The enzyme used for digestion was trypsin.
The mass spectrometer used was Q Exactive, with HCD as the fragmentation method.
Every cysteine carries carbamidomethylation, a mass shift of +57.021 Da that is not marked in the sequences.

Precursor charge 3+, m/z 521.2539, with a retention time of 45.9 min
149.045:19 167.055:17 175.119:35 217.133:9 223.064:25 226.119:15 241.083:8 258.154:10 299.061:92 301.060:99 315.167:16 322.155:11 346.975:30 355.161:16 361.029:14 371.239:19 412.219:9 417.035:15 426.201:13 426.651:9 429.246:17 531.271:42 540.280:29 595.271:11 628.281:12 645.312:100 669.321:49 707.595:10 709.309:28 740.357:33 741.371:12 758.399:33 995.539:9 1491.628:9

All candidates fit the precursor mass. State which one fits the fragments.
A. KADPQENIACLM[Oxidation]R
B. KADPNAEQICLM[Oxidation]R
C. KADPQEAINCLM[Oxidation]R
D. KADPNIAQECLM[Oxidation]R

Option: C; peptide: KADPQEAINCLM[Oxidation]R.

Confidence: 99%
Marked peaks:
175.119	y1
258.154	y2-64
315.167	b3
322.155	y2
355.161	y5^2
371.239	y3-64
412.219	b4
426.201	PQEA internal
531.271	y4-64
540.280	b5
595.271	y4
645.312	y5-64
669.321	b6
709.309	y5
740.357	b7
758.399	y6-64